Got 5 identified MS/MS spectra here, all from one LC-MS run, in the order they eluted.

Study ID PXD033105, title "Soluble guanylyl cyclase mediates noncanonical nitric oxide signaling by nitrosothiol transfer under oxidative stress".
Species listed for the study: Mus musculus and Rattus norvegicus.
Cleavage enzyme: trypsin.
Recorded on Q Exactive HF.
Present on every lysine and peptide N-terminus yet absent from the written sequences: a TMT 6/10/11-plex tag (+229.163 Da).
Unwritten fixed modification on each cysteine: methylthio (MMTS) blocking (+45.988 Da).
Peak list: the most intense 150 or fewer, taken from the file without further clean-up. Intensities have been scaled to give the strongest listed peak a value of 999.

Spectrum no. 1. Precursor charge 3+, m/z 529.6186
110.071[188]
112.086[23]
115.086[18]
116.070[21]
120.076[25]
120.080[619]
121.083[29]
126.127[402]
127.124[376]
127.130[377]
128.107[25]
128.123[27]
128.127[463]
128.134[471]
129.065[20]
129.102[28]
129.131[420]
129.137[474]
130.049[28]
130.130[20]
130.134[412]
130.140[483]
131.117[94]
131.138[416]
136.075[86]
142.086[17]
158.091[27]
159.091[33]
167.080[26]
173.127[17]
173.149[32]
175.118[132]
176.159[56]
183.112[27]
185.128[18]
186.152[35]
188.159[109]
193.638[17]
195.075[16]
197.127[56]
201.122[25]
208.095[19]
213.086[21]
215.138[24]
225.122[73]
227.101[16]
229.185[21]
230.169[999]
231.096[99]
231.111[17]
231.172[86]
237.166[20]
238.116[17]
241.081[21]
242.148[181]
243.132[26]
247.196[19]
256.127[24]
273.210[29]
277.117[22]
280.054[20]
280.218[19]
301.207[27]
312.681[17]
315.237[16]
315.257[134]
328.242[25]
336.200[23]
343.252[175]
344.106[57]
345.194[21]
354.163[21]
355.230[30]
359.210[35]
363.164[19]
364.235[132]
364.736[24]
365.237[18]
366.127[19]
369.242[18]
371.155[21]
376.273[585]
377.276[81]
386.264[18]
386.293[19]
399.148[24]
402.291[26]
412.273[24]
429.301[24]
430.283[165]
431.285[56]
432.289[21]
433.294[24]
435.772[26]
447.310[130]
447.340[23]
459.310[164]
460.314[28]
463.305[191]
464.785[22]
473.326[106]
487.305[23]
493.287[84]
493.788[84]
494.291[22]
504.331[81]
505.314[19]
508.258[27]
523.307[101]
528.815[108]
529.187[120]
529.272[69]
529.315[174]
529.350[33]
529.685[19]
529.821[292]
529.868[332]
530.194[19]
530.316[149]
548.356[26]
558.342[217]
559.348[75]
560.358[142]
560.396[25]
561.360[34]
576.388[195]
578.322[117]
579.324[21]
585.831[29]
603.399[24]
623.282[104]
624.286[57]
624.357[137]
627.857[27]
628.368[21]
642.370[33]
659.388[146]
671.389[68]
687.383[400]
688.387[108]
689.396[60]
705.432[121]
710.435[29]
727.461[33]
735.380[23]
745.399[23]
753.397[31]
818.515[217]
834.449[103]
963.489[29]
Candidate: ISQEFETM(+15.99)K (prob. 99%)
Modified residues: oxidation on M8
Stretches of unproven order: none
Fragment ions: 120.080 -> immonium F, 121.083 -> immonium F 13C, 126.127 -> reporter, 127.124 -> reporter, 127.130 -> reporter, 128.123 -> reporter, 128.127 -> reporter, 128.134 -> reporter, 129.131 -> reporter, 129.137 -> reporter, 130.130 -> reporter, 130.134 -> reporter, 130.140 -> reporter, 131.138 -> reporter, 230.169 -> tag ion, 231.172 -> tag ion 13C, 312.681 -> y3²⁺, 315.257 -> a1, 343.252 -> b1, 376.273 -> y1, 377.276 -> y1 13C, 402.291 -> a2, 412.273 -> b2-H2O, 430.283 -> b2, 431.285 -> b2 13C, 432.289 -> b2 13C2, 459.310 -> y2-CH4SO, 460.314 -> y2-CH4SO 13C, 523.307 -> y2, 558.342 -> b3, 559.348 -> b3 13C, 560.358 -> y3-CH4SO, 561.360 -> y3-CH4SO 13C, 624.357 -> y3, 659.388 -> a4, 687.383 -> b4, 688.387 -> b4 13C, 689.396 -> y4-CH4SO, 735.380 -> y4-H2O, 753.397 -> y4, 834.449 -> b5, 963.489 -> b6

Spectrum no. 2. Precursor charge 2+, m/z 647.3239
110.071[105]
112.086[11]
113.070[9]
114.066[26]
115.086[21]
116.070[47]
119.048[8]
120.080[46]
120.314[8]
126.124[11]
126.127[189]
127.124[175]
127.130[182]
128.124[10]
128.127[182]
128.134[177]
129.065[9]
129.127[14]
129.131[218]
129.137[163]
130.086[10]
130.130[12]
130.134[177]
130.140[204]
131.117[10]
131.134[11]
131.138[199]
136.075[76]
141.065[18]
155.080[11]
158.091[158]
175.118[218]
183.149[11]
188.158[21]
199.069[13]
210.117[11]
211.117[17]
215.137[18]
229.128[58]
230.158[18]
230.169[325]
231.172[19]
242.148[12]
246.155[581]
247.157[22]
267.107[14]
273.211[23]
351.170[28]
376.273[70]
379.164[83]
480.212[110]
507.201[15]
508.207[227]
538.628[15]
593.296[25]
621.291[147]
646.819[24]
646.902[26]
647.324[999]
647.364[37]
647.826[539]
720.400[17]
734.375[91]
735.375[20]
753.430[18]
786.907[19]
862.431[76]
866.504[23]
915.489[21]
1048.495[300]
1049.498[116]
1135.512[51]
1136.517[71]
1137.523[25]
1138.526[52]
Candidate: CEILQADAR (prob. 99%)
Modified residues: only the fixed ones
Stretches of unproven order: A6-D7
Fragment ions: 112.086 -> immonium R-NH3, 126.124 -> reporter, 126.127 -> reporter, 127.124 -> reporter, 127.130 -> reporter, 128.124 -> reporter, 128.127 -> reporter, 128.134 -> reporter, 129.127 -> reporter, 129.131 -> reporter, 129.137 -> reporter, 130.130 -> reporter, 130.134 -> reporter, 130.140 -> reporter, 131.134 -> reporter, 131.138 -> reporter, 158.091 -> y1-NH3, 175.118 -> y1, 229.128 -> y2-NH3, 230.169 -> tag ion, 231.172 -> tag ion 13C, 242.148 -> internal LQ, 246.155 -> y2, 247.157 -> y2 13C, 351.170 -> a1, 379.164 -> b1, 480.212 -> a2, 508.207 -> b2, 593.296 -> a3, 621.291 -> b3, 647.324 -> parent²⁺, 647.826 -> parent²⁺ 13C, 734.375 -> b4, 735.375 -> b4 13C, 862.431 -> b5, 915.489 -> y8, 1048.495 -> b7, 1049.498 -> b7 13C

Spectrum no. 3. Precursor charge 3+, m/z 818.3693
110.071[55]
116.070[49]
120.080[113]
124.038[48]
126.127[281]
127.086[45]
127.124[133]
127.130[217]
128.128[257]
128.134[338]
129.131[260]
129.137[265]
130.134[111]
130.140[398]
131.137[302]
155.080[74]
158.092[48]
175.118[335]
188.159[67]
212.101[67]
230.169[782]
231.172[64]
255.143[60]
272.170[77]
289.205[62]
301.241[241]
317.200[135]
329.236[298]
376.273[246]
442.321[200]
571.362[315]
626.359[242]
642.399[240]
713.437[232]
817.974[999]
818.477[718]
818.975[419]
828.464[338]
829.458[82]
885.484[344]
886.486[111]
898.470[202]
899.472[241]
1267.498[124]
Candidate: VLEAADGPGM(+15.99)FDDDEDDLQR (prob. 90%)
Modified residues: oxidation on M10
Taxon: Rattus norvegicus
Stretches of unproven order: P8-M10, F11-Q19
Fragment ions: 120.080 -> immonium F, 126.127 -> reporter, 127.086 -> internal GP-CO, 127.124 -> reporter, 127.130 -> reporter, 128.128 -> reporter, 128.134 -> reporter, 129.131 -> reporter, 129.137 -> reporter, 130.134 -> reporter, 130.140 -> reporter, 131.137 -> reporter, 155.080 -> internal GP, 158.092 -> y1-NH3, 175.118 -> y1, 212.101 -> internal GPG, 230.169 -> tag ion, 231.172 -> tag ion 13C, 301.241 -> a1, 329.236 -> b1, 442.321 -> b2, 571.362 -> b3, 642.399 -> b4, 713.437 -> b5, 828.464 -> b6, 885.484 -> b7, 886.486 -> b7 13C, 1267.498 -> y10

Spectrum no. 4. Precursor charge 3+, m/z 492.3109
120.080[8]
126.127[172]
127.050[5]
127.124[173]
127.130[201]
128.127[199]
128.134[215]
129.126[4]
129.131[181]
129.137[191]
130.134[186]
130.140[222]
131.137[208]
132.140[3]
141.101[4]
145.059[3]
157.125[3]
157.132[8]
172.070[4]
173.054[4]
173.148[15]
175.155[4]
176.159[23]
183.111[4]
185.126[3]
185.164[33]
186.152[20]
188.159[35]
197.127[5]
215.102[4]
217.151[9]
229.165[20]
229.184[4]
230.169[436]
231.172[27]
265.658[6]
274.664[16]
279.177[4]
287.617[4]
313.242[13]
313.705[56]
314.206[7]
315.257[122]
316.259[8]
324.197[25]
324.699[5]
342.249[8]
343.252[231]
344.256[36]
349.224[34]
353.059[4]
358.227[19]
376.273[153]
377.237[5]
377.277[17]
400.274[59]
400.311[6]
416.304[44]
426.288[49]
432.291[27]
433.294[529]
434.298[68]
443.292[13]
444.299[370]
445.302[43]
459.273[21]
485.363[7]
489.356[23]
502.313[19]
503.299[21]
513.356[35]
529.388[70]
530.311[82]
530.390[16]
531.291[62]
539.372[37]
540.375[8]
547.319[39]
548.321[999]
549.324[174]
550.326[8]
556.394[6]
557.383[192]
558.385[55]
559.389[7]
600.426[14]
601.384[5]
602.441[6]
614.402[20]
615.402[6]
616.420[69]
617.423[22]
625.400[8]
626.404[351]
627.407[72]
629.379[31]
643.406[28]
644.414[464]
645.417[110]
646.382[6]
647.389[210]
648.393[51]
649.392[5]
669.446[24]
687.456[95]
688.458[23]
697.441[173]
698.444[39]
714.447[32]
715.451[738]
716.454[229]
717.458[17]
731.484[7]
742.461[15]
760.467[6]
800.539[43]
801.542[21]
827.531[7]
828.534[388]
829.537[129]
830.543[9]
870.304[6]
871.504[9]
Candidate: LTLSALVDGK (prob. 99%)
Modified residues: only the fixed ones
Stretches of unproven order: none
Fragment ions: 126.127 -> reporter, 127.124 -> reporter, 127.130 -> reporter, 128.127 -> reporter, 128.134 -> reporter, 129.126 -> reporter, 129.131 -> reporter, 129.137 -> reporter, 130.134 -> reporter, 130.140 -> reporter, 131.137 -> reporter, 132.140 -> reporter 13C, 145.059 -> internal DG-CO, 157.132 -> internal AL-CO, 173.054 -> internal DG, 185.126 -> internal AL, 215.102 -> internal VD, 217.151 -> y2²⁺, 230.169 -> tag ion, 231.172 -> tag ion 13C, 265.658 -> y3-H2O²⁺, 274.664 -> y3²⁺, 315.257 -> a1, 316.259 -> a1 13C, 324.197 -> y4²⁺, 324.699 -> y4²⁺ 13C, 343.252 -> b1, 344.256 -> b1 13C, 376.273 -> y1, 377.277 -> y1 13C, 416.304 -> a2, 426.288 -> b2-H2O, 433.294 -> y2, 434.298 -> y2 13C, 444.299 -> b2, 445.302 -> b2 13C, 529.388 -> a3, 530.311 -> y3-H2O, 530.390 -> a3 13C, 531.291 -> y3-NH3, 539.372 -> b3-H2O, 540.375 -> b3-H2O 13C, 548.321 -> y3, 549.324 -> y3 13C, 550.326 -> y3 13C2, 557.383 -> b3, 558.385 -> b3 13C, 559.389 -> b3 13C2, 616.420 -> a4, 617.423 -> a4 13C, 626.404 -> b4-H2O, 627.407 -> b4-H2O 13C, 629.379 -> y4-H2O, 644.414 -> b4, 645.417 -> b4 13C, 647.389 -> y4, 648.393 -> y4 13C, 649.392 -> y4 13C2, 687.456 -> a5, 688.458 -> a5 13C, 697.441 -> b5-H2O, 698.444 -> b5-H2O 13C, 715.451 -> b5, 716.454 -> b5 13C, 717.458 -> b5 13C2, 742.461 -> y5-H2O, 760.467 -> y5, 800.539 -> a6, 801.542 -> a6 13C, 828.534 -> b6, 829.537 -> b6 13C, 830.543 -> b6 13C2

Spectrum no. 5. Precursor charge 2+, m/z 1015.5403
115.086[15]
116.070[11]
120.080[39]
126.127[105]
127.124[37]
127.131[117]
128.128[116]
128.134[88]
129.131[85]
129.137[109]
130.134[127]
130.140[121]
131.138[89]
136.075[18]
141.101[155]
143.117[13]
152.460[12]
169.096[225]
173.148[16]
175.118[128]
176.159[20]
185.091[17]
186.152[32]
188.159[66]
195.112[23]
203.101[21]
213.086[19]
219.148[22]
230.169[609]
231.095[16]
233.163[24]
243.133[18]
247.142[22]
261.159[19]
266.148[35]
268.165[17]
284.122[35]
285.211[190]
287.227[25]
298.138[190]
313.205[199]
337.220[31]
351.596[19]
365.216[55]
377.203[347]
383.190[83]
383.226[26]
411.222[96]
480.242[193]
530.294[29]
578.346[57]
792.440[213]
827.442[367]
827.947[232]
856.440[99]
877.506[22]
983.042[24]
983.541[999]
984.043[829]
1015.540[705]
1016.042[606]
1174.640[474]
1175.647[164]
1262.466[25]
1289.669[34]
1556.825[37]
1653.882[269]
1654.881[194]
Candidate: M(+15.99)PPAVDPAELFVLTER (prob. 90%)
Modified residues: oxidation on M1
Stretches of unproven order: P3-V5, P7-E9, L10-E15
Fragment ions: 120.080 -> immonium F, 126.127 -> reporter, 127.124 -> reporter, 127.131 -> reporter, 128.128 -> reporter, 128.134 -> reporter, 129.131 -> reporter, 129.137 -> reporter, 130.134 -> reporter, 130.140 -> reporter, 131.138 -> reporter, 175.118 -> y1, 230.169 -> tag ion, 266.148 -> internal PPA, 268.165 -> internal PAV, 284.122 -> internal DPA, 298.138 -> internal PAE, 365.216 -> internal PPAV, 377.203 -> b1, 383.190 -> internal PAVD, 411.222 -> internal PAEL, 480.242 -> internal PPAVD, 530.294 -> y9-H2O²⁺, 578.346 -> b4-CH4SO, 792.440 -> b6-CH4SO, 827.442 -> y15²⁺, 827.947 -> y15²⁺ 13C, 856.440 -> b6, 877.506 -> y7, 983.541 -> parent-CH4SO²⁺, 984.043 -> parent-CH4SO²⁺ 13C, 1015.540 -> parent²⁺, 1016.042 -> parent²⁺ 13C, 1174.640 -> y10, 1175.647 -> y10 13C, 1289.669 -> y11, 1556.825 -> y14, 1653.882 -> y15, 1654.881 -> y15 13C